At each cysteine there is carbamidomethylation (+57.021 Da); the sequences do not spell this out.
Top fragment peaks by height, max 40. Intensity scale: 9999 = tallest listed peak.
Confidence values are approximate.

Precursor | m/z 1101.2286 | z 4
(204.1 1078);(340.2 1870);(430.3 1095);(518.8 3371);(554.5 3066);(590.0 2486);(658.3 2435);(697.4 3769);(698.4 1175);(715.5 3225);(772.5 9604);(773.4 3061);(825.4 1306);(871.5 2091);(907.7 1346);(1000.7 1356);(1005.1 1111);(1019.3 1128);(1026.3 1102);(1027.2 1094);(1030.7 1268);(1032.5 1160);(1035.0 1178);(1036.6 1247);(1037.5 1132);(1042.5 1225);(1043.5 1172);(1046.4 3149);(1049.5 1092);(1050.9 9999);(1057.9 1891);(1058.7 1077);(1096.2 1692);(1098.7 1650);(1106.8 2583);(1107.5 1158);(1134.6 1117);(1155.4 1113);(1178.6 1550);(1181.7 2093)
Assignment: none found
Neutral mass: 4400.885 Da

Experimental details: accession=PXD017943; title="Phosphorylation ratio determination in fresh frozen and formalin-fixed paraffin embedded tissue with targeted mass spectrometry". Sample origin: Homo sapiens. Sample conditions: material: fresh frozen brain tissue; clinical group: glioblastoma multiforme. Data acquired on Orbitrap Fusion Lumos. Low-resolution MS/MS; allow 0.5 m/z on fragment masses.